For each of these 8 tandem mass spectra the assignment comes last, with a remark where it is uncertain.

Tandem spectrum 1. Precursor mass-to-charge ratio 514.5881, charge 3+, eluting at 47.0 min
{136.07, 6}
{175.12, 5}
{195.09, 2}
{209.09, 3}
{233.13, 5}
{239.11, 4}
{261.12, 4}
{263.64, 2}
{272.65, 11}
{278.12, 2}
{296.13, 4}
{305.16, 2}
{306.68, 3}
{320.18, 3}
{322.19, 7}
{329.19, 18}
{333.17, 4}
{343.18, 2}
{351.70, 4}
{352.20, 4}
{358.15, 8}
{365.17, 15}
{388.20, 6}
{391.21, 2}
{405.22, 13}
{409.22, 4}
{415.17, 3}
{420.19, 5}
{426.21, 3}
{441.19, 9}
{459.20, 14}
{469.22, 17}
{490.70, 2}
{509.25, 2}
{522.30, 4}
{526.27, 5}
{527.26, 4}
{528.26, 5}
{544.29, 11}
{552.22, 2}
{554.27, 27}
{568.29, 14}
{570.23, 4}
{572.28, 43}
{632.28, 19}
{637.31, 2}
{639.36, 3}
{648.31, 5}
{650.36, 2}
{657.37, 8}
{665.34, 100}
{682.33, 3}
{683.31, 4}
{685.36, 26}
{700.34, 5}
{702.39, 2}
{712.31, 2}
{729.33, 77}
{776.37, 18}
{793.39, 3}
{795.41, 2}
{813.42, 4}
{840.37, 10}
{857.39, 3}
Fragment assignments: 175.12 y1; 322.19 y2; 632.28 y4; 729.33 y5; 365.17 y5^2; 857.39 y6; 358.15 b3; 459.20 b4; 572.28 b5; 685.36 b6; 343.18 b6^2; 813.42 b7; 305.16 y2-NH3; 712.31 y5-NH3; 840.37 y6-NH3; 441.19 b4-H2O; 554.27 b5-H2O; 795.41 b7-H2O; 544.29 a5; 657.37 a6; 195.09 int GH; 239.11 int HT; 278.12 int GHT-H2O; 296.13 int GHT; 352.20 int HTL; 409.22 int GHTL; 136.07 imm Y
Proposed sequence: YGHTLIQPFM[+31.9898]FR
Conf.: 90%

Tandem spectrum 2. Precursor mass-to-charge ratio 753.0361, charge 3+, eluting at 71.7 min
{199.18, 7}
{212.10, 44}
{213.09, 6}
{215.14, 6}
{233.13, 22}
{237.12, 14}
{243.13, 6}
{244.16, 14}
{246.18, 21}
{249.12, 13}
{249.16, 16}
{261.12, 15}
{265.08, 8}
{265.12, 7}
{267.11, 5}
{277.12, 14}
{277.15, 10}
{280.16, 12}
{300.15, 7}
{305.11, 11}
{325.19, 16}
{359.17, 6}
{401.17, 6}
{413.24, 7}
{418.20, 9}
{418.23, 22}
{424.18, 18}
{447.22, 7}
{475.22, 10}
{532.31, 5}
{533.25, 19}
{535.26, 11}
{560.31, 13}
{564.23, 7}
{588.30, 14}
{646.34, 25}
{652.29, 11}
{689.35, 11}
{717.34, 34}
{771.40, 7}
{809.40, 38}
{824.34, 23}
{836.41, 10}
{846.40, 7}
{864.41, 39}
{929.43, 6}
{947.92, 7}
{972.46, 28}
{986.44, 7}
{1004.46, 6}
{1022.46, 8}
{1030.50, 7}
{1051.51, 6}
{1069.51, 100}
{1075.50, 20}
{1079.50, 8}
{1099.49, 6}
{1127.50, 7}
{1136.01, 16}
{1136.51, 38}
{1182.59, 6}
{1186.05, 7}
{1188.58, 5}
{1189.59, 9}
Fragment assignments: 246.18 y2; 418.23 y4; 533.25 y5; 646.34 y6; 809.40 y7; 972.46 y8; 1069.51 y9; 535.26 y9^2; 1182.59 y10; 305.11 b2; 418.20 b3; 475.22 b4; 588.30 b5; 717.34 b6; 864.41 b7; 1075.50 b9; 1188.58 b10; 1051.51 y9-H2O; 846.40 b7-H2O; 277.12 a2; 447.22 a4; 560.31 a5; 689.35 a6; 836.41 a7; 212.10 int PN; 215.14 int EL-CO; 233.13 int PY-CO; 243.13 int EL; 249.16 int YI-CO; 261.12 int PY; 277.15 int YI; 300.15 int ELG; 325.19 int PNL; 359.17 int FPN; 401.17 int IDGD; 413.24 int ELGL; 424.18 int PYY; 652.29 int PYYID
Proposed sequence: [+27.9949]-FELGLEFPNLPYYIDGDVK
Conf.: 80%

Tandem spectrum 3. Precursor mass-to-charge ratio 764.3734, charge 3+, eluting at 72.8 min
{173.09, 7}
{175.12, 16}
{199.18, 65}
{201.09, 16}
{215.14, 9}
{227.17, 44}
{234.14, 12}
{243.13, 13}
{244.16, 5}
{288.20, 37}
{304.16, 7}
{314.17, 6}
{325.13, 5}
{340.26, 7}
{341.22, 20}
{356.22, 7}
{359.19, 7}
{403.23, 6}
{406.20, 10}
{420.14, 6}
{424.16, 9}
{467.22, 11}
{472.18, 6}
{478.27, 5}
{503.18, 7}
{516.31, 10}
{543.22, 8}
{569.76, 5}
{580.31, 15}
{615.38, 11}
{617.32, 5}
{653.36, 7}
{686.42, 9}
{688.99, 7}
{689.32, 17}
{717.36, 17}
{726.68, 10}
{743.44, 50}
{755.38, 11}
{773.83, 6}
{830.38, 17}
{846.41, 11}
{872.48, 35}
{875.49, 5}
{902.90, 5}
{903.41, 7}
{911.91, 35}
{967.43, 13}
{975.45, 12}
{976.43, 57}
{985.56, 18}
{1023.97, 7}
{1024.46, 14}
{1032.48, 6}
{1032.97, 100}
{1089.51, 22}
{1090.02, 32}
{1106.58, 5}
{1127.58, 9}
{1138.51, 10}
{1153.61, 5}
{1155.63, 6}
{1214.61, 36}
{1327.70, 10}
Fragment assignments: 175.12 y1; 304.16 y2; 467.22 y3; 580.31 y4; 717.36 y5; 359.19 y5^2; 846.41 y6; 975.45 y7; 1138.51 y8; 569.76 y8^2; 773.83 y11^2; 830.38 y12^2; 911.91 y13^2; 976.43 y14^2; 1032.97 y15^2; 688.99 y15^3; 1089.51 y16^2; 726.68 y16^3; 227.17 b2; 340.26 b3; 1153.61 b9; 903.41 y13-NH3^2; 967.43 y14-H2O^2; 1023.97 y15-H2O^2; 1024.46 y15-NH3^2; 199.18 a2; 215.14 int LE-CO; 243.13 int LE; 356.22 int LLE; 406.20 int LEY; 689.32 y15^3 isotope; 1090.02 y16^2 isotope
Proposed sequence: LLLEYLEEKYEEHLYER with a sodium ion in place of a proton (+21.982 Da); the site is not settled
Conf.: 90%

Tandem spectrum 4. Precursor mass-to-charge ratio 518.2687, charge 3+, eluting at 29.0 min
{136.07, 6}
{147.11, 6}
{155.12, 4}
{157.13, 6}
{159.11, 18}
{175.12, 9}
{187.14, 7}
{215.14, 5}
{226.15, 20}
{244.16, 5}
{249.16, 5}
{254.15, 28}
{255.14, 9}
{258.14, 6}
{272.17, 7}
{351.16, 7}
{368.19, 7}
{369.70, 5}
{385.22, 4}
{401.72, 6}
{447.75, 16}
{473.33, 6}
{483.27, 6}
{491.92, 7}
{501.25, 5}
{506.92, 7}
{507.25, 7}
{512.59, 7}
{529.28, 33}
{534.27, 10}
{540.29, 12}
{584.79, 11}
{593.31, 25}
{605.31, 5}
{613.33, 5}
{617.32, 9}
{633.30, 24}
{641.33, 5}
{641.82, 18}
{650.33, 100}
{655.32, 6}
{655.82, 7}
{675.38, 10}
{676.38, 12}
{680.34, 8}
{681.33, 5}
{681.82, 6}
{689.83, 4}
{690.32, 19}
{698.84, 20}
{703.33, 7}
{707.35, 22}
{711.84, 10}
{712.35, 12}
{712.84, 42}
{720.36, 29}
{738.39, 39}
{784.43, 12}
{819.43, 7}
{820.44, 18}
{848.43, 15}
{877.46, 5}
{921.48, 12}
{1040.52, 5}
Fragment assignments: 175.12 y1; 272.17 y2; 483.27 y4; 540.29 y5; 641.33 y6; 738.39 y7; 369.70 y7^2; 447.75 y8^2; 529.28 y9^2; 593.31 y10^2; 650.33 y11^2; 707.35 y12^2; 254.15 b2; 368.19 b3; 507.25 b8^2; 255.14 y2-NH3; 877.46 y8-NH3; 1040.52 y9-NH3; 584.79 y10-NH3^2; 641.82 y11-NH3^2; 698.84 y12-NH3^2; 351.16 b3-NH3; 681.33 b12-NH3^2; 226.15 a2; 512.59 parent-NH3^3; 136.07 imm Y
Proposed sequence: [+26.0157]-LNNQYRPTGPNPR
Conf.: 80%

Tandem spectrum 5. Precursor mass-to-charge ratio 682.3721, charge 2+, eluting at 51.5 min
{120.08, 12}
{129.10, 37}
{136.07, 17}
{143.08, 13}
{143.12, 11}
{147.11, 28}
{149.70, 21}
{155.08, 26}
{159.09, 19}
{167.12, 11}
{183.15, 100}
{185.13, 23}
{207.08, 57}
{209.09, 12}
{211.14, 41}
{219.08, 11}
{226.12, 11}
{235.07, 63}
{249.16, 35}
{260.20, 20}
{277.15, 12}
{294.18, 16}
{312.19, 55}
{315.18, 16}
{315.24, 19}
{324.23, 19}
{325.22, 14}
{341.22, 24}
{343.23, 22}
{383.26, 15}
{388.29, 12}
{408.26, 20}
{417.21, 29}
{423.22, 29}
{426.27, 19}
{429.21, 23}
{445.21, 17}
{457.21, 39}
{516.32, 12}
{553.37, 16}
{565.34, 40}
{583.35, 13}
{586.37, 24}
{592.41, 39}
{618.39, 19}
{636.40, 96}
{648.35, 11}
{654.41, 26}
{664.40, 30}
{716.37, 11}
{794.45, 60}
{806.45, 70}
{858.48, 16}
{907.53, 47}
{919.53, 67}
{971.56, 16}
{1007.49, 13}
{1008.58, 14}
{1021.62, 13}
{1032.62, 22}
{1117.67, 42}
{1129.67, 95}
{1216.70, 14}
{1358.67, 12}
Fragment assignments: 147.11 y1; 260.20 y2; 388.29 y3; 794.45 y6; 907.53 y7; 1117.67 y9; 457.21 b4; 129.10 y1-H2O; 219.08 a2; 429.21 a4; 136.07 imm Y; 159.09 imm W
Proposed sequence: [+27.9949]-MSPILGYWKIK
Conf.: 50%
Other candidates: MS[+27.9949]PILGYWKIK (prob. 30%)
Localization is not certain.

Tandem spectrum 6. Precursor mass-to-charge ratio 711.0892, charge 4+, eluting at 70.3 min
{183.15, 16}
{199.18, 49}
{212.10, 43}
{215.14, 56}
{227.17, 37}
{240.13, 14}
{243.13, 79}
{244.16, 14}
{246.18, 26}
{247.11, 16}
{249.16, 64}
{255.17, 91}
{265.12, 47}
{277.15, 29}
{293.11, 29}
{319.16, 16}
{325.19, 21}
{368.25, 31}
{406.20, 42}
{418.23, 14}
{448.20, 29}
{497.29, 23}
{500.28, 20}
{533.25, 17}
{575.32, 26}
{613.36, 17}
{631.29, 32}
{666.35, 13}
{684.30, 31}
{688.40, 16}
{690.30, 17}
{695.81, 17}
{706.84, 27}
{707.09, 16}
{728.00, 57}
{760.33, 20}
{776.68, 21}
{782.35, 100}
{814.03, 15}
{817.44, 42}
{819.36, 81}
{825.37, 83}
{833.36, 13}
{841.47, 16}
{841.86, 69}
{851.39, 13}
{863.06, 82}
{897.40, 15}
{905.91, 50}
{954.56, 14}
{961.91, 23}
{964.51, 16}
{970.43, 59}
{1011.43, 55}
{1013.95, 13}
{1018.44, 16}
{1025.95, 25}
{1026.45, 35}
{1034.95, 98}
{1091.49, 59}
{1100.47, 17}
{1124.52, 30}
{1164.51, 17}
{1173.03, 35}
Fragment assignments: 319.16 y3; 448.20 y4; 1011.43 y8; 1124.52 y9; 631.29 y10^2; 695.81 y11^2; 760.33 y12^2; 841.86 y13^2; 905.91 y14^2; 970.43 y15^2; 1034.95 y16^2; 690.30 y16^3; 1091.49 y17^2; 728.00 y17^3; 1173.03 y18^2; 782.35 y18^3; 825.37 y19^3; 863.06 y20^3; 255.17 b2; 368.25 b3; 497.29 b4; 897.40 y14-NH3^2; 961.91 y15-NH3^2; 1025.95 y16-H2O^2; 1164.51 y18-NH3^2; 227.17 a2; 706.84 parent-NH3^4; 215.14 int LE-CO; 243.13 int LE; 249.16 int YL-CO; 265.12 int EY-CO; 277.15 int YL; 293.11 int EY; 406.20 int LEY; 707.09 parent-NH3^4 isotope; 1026.45 y16-H2O^2 isotope
Proposed sequence: [+27.9949]-LLLEYLEEKYEEHLYERDEGDK
Conf.: 35%

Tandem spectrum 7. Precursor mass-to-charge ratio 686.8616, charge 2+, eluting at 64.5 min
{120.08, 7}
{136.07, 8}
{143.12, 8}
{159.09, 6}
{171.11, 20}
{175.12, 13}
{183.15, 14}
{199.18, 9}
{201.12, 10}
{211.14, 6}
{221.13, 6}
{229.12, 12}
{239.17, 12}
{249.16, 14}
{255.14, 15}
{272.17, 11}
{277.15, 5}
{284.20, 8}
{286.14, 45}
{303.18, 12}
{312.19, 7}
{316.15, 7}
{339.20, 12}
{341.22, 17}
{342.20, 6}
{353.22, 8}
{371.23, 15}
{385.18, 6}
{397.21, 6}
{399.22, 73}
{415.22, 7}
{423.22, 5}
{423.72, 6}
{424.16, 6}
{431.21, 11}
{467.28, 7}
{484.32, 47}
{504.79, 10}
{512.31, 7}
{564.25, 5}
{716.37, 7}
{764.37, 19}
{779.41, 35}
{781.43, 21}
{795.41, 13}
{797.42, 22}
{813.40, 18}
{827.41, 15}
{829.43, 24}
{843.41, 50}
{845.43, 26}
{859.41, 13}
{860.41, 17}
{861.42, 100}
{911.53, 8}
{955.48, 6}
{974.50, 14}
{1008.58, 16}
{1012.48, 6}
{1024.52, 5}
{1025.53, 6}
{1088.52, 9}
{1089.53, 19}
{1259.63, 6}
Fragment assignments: 175.12 y1; 303.18 y2; 564.25 y4; 861.42 y7; 431.21 y7^2; 974.50 y8; 1089.53 y9; 1259.63 y11; 171.11 b2; 284.20 b3; 399.22 b4; 512.31 b5; 797.42 y7-CH4SO; 1025.53 y9-CH4SO; 143.12 a2; 371.23 a4; 286.14 int GLD; 342.20 int LDL
Proposed sequence: IGLDLP[+15.9949]ALNM[+15.9949]QR
Conf.: 40%

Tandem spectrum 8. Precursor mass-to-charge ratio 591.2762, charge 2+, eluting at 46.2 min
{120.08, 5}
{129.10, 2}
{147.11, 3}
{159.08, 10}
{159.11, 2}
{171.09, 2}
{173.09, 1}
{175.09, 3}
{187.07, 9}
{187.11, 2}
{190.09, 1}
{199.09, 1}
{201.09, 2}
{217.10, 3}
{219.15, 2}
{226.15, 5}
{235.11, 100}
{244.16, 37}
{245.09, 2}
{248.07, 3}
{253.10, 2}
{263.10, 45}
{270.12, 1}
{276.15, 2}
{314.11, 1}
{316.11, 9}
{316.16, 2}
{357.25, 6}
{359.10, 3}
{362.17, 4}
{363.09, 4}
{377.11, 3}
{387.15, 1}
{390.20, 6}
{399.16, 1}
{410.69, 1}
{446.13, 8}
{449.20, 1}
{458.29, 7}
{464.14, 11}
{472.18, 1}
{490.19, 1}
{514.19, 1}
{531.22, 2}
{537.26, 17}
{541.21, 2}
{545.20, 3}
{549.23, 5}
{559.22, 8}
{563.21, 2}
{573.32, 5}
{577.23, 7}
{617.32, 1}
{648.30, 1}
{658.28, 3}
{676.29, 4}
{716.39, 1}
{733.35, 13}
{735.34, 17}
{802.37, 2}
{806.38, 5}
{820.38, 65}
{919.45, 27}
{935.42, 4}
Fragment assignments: 147.11 y1; 244.16 y2; 357.25 y3; 458.29 y4; 573.32 y5; 733.35 y6; 820.38 y7; 410.69 y7^2; 919.45 y8; 263.10 b2; 362.17 b3; 449.20 b4; 129.10 y1-H2O; 226.15 y2-H2O; 802.37 y7-H2O; 245.09 b2-H2O; 235.11 a2; 159.11 int VS-CO; 187.11 int VS; 248.07 int SC[+57.0215]; 359.10 int C[+57.0215]N[+0.9840]T-H2O; 363.09 int SC[+57.0215]N[+0.9840]; 377.11 int C[+57.0215]N[+0.9840]T; 464.14 int SC[+57.0215]N[+0.9840]T; 490.19 int C[+57.0215]N[+0.9840]TL; 120.08 imm F
Proposed sequence: DFVSC[+57.0215]N[+0.9840]TLPK
Conf.: 99%

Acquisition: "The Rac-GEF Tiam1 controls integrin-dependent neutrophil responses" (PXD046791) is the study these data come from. Species sampled: Mus musculus. Proteins were digested with trypsin. Acquisition details: instrument Orbitrap Fusion Lumos, fragmentation HCD.